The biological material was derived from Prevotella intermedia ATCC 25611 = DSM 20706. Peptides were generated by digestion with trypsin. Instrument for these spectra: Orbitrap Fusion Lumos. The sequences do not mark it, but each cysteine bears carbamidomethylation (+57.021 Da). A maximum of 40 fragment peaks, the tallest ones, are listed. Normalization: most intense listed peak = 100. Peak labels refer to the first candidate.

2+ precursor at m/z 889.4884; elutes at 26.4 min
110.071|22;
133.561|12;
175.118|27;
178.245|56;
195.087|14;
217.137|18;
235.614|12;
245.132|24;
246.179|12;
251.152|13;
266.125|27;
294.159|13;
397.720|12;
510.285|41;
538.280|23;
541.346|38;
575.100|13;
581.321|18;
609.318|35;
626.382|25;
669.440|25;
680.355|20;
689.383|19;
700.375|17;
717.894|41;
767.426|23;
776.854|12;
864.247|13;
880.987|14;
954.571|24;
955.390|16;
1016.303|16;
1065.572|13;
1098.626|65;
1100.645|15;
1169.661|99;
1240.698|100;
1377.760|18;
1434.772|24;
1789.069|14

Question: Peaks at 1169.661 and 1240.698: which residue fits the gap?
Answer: The step is 71.037; alanine (A) has residue mass 71.037 and matches it.

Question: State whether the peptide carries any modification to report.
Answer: No, nothing to report.

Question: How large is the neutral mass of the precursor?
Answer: By the relation M = (m/z − 1.00728) × 2, M is 1776.962 Da.

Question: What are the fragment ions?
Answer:
y1: 175.118
y5: 541.346
y6: 669.440
y9: 954.571
y11: 1098.626
y12: 1169.661
y13: 1240.698
y14: 1377.760
y14²⁺: 689.383
y15: 1434.772
y15²⁺: 717.894
y16²⁺: 767.426
b2: 245.132
b5: 538.280
b6: 609.318
b7: 680.355
a2: 217.137
a5: 510.285
a6: 581.321
GH internal: 195.087
GHA internal: 266.125
Imm-H: 110.071

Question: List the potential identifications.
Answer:
1. MLVGHAAGSGVEKPVAVR, confident